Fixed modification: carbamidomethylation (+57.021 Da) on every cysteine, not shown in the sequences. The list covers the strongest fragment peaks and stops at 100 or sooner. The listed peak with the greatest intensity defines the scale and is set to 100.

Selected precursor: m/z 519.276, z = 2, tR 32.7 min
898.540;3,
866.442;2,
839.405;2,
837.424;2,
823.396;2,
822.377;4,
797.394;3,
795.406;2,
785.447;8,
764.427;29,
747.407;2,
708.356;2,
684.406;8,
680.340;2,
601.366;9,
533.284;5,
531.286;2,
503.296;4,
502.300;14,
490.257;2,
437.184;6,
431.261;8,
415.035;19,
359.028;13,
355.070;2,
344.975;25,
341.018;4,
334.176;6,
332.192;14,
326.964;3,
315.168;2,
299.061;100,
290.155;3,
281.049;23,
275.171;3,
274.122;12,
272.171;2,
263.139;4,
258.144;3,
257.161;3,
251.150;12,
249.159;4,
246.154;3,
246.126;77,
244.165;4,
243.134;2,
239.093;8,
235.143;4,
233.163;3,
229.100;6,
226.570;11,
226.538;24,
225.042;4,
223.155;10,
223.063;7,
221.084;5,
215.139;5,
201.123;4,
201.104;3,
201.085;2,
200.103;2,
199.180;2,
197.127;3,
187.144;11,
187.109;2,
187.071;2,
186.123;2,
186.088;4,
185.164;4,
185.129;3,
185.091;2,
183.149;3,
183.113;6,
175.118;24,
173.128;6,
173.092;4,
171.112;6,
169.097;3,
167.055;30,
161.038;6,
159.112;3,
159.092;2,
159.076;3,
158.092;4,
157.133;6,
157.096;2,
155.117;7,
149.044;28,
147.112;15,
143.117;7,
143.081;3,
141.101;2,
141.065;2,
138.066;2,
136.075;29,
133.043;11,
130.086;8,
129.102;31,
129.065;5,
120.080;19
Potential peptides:
#1 CIYVAVGQK (99%)
Molecular formula: C46H76N12O13S
Matched intensity: 32%
Bonds covered: 7 of 8
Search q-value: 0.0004
Order not shown by the fragments: C1-I2
Fragment ions:
y1: 147.112
y2: 275.171
y3: 332.192
y4: 431.261
y5: 502.300
y6: 601.366
y7: 764.427
b2: 274.122
b3: 437.184
y1-H2O: 129.102
y1-NH3: 130.086
y2-H2O: 257.161
y2-NH3: 258.144
y3-NH3: 315.168
y7-NH3: 747.407
a1: 133.043
a2: 246.126
internal-YVA: 334.176
Imm-Y: 136.075

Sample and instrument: Proteolytic enzyme: trypsin. Analysis was carried out on Orbitrap Exploris 480.